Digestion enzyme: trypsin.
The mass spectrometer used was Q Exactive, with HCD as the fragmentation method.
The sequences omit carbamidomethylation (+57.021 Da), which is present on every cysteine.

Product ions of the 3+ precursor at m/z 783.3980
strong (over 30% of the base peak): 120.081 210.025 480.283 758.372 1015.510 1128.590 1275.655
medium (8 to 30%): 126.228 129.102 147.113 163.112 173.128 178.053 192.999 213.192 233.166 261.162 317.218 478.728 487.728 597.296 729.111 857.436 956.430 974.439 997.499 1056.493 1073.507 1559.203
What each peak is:
147.11  y1
317.22  y3
480.28  y4
758.37  y6
857.44  y7
1015.51  y9
1128.59  y10
1275.66  y11
974.44  b10
487.73  b10++
1073.51  b11
129.10  y1-H2O
997.50  y9-H2O
597.30  b6-H2O
956.43  b10-H2O
478.73  b10-H2O++
1056.49  b11-NH3
120.08  imm(F)
Call: EGSNKVGTNSVFLGTVYDYGIK (confidence 90%)
PTMs: none
Calculated mass: 2347.1696 Da
Mass error: +1.1 ppm